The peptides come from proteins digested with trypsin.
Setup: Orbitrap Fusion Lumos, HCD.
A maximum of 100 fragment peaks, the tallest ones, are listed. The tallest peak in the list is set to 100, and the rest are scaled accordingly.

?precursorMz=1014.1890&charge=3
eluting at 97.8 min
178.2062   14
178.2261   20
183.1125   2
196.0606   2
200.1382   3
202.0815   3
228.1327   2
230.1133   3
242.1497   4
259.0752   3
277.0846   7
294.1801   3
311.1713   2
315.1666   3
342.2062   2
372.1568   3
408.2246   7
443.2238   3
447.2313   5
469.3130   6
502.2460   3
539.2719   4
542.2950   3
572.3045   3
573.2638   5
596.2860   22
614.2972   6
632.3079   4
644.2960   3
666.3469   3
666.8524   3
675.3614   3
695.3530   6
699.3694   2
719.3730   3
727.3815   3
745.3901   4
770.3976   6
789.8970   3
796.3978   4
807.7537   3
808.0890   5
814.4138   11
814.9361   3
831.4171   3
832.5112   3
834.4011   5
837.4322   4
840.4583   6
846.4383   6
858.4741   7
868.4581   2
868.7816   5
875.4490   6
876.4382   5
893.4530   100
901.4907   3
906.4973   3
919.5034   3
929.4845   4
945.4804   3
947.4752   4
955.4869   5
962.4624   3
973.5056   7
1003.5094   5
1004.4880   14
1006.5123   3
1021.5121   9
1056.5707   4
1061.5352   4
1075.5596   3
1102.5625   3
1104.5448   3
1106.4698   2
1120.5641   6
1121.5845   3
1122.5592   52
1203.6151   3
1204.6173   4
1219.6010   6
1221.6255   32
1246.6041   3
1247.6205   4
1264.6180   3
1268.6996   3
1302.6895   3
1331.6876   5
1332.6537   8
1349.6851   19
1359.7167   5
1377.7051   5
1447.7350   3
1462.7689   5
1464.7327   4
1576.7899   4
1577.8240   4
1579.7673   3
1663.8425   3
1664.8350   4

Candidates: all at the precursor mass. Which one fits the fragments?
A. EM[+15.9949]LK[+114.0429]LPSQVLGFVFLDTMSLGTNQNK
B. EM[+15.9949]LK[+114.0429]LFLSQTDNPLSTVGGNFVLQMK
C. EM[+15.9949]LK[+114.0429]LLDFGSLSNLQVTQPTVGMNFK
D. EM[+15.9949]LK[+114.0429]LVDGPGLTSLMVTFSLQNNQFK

C, that is, EM[+15.9949]LK[+114.0429]LLDFGSLSNLQVTQPTVGMNFK.

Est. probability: 99%
Annotation:
m/z 200.1382: internal NL-CO
m/z 202.0815: internal SN
m/z 228.1327: internal NL
m/z 230.1133: internal TQ
m/z 242.1497: internal LQ
m/z 259.0752: b2-H2O+
m/z 277.0846: b2+
m/z 294.1801: y2+
m/z 315.1666: internal LSN
m/z 372.1568: b3-H2O+
m/z 408.2246: y3+
m/z 443.2238: internal SNLQ
m/z 447.2313: y8++
m/z 469.3130: internal LK[+114.0429]L
m/z 596.2860: y5+
m/z 614.2972: b4-H2O+
m/z 632.3079: b4+
m/z 666.3469: y12-H2O++
m/z 666.8524: y12-H2O++ isotope
m/z 695.3530: y6+
m/z 727.3815: b5-H2O+
m/z 745.3901: b5+
m/z 789.8970: b13++
m/z 796.3978: y7+
m/z 837.4322: b14-H2O++
m/z 840.4583: b6-H2O+
m/z 846.4383: b14++
m/z 858.4741: b6+
m/z 875.4490: y8-H2O+
m/z 876.4382: y8-NH3+
m/z 893.4530: y8+
m/z 955.4869: b7-H2O+
m/z 973.5056: b7+
m/z 1003.5094: y9-H2O+
m/z 1004.4880: y9-NH3+
m/z 1021.5121: y9+
m/z 1056.5707: b8-CH4SO+
m/z 1102.5625: b8-H2O+
m/z 1104.5448: y10-H2O+
m/z 1120.5641: b8+
m/z 1122.5592: y10+
m/z 1203.6151: y11-H2O+
m/z 1221.6255: y11+
m/z 1246.6041: b10-H2O+
m/z 1264.6180: b10+
m/z 1331.6876: y12-H2O+
m/z 1332.6537: y12-NH3+
m/z 1349.6851: y12+
m/z 1377.7051: b11+
m/z 1447.7350: b25++
m/z 1462.7689: y13+
m/z 1464.7327: b12+
m/z 1663.8425: y15+
m/z 1664.8350: y15+ isotope